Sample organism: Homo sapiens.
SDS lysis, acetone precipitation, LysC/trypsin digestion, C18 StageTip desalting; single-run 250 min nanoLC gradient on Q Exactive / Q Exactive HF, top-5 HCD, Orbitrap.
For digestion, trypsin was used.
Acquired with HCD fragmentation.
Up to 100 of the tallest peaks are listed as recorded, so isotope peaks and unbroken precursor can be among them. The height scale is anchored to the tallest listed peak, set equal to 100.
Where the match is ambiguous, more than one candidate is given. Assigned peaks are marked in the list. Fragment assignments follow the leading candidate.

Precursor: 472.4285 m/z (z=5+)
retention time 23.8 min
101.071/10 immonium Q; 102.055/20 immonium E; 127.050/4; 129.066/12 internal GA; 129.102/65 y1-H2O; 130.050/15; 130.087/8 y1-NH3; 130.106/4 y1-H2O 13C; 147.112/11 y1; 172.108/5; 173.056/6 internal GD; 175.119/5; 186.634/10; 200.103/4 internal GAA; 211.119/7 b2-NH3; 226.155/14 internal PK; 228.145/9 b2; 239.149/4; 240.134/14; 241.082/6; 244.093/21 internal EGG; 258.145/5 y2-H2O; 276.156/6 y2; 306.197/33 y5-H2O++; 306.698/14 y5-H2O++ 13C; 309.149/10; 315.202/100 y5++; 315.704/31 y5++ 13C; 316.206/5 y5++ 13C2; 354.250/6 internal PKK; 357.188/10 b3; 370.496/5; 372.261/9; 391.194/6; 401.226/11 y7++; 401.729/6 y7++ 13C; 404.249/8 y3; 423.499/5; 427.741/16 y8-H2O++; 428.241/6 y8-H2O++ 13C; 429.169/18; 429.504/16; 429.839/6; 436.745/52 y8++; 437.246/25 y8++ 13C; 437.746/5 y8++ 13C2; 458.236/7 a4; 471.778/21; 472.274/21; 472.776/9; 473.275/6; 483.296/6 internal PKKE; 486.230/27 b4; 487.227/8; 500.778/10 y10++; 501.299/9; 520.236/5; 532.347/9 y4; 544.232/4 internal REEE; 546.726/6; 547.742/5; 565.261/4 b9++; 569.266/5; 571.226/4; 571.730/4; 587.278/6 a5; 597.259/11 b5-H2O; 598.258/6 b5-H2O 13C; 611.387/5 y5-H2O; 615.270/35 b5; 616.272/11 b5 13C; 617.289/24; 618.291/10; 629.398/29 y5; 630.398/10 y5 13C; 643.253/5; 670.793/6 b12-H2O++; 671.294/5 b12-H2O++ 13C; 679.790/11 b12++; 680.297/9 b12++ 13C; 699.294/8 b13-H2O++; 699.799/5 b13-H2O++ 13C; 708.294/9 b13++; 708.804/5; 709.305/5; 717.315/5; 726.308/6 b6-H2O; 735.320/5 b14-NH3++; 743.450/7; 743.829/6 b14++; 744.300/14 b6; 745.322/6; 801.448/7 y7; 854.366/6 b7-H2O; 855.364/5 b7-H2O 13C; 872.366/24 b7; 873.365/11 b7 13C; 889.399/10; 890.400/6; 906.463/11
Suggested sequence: AREEEEQKEGGDGAAGDPKKEK
Conf.: confident, 99%
Chemical formula: C95H156N30O40
Monoisotopic mass: 2357.1095 Da
Precursor error: -1.4 ppm
Neutral mass: 2357.106 Da
Order taken from the database: A1-R2, K8-E9, G10-D12, G16-D17